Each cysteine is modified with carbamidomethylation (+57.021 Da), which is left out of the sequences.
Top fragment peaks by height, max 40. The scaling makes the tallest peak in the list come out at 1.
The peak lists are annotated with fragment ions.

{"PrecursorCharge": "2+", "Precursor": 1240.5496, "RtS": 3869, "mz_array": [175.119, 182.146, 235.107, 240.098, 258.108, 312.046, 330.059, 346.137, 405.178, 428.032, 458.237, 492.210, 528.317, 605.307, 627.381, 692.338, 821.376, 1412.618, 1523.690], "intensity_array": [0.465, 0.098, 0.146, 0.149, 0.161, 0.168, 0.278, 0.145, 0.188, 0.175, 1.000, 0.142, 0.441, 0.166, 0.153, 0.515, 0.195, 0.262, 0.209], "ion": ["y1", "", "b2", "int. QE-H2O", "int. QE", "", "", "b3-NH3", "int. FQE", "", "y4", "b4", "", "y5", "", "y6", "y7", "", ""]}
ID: SFQEFTAEQGYELEESFPADR (0.90)
Modified residues: none | Elemental formula: C110H154N26O40 | Share of listed intensity explained: 65% | Taxon: Klebsiella pneumoniae | Residues whose order the peaks leave open: S1-F2, Q3-E4, F5-E14, P18-D20

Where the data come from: The sample was obtained from Klebsiella pneumoniae. Experimental condition: extract: phosphopeptide enrichment. The protease used was trypsin. Acquired on TripleTOF 5600.